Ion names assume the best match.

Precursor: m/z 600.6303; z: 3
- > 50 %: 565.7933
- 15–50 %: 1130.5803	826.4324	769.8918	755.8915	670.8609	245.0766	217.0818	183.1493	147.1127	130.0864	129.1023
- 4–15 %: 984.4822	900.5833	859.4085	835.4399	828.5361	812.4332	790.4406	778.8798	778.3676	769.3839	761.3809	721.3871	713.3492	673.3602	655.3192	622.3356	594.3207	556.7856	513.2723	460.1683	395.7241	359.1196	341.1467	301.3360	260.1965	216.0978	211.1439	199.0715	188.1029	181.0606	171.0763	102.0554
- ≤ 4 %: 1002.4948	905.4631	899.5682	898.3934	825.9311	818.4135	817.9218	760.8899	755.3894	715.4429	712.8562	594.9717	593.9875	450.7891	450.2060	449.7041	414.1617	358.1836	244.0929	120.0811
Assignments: {"y1": 147.11, "y7": 790.44, "y7^2": 395.72, "y8": 905.46, "y10": 1130.58, "y10^2": 565.79, "y11^2": 622.34, "y12^2": 670.86, "y13^2": 721.39, "b2": 245.08, "b3": 359.12, "b4": 460.17, "y1-H2O": 129.10, "y1-NH3": 130.09, "y10-H2O^2": 556.79, "y14-NH3^2": 769.89, "a2": 217.08, "internal-PI-CO": 183.15, "internal-NT-CO": 188.10, "internal-PI": 211.14, "internal-NT": 216.10, "internal-EN": 244.09, "internal-PQD": 341.15, "immonium E": 102.06}
Potential peptides: {"DENTPIPQDTRGLSEK": 0.99}
Formula: C74H122N22O30; Theoretical neutral mass: 1798.8697 Da; Source protein: DIS3-like exonuclease 2 (Dis3l2, Q8CI75); Protein positions: 210-225; Residues the ladder does not order: D1-E2, P7-Q8, T10-E15
Likely also present: NSRPEANEALERGLLK (3+), giving y2 260.20, b3 358.18, b6 655.32, y6 715.44, y8 899.57

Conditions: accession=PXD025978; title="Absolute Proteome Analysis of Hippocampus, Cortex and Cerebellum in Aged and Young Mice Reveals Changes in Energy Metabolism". In terms of species, the sample is from Mus musculus. Digested with trypsin. Note that the data were acquired on Q Exactive HF with HCD fragmentation.